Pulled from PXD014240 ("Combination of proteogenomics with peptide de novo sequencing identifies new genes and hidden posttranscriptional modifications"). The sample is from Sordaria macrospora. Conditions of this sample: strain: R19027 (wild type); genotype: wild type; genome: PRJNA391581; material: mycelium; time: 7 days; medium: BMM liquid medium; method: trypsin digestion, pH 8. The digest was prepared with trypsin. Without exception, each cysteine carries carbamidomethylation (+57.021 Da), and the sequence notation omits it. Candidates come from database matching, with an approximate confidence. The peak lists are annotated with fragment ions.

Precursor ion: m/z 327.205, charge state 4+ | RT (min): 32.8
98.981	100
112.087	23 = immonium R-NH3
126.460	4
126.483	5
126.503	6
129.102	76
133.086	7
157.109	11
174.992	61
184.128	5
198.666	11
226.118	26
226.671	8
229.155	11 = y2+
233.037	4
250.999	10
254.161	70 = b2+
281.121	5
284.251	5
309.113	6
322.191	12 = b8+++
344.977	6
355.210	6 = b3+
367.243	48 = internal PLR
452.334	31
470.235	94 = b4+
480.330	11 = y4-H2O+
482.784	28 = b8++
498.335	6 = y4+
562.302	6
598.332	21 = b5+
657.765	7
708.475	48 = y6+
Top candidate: RPTDKPLRLPL 0.99
Mods: none
Calculated monoisotopic mass: 1304.7929 Da
Bonds covered: 7 of 10
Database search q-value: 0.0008
Protein: Elongation factor 1-alpha (TEF, Q09069)
Organism: Sordaria macrospora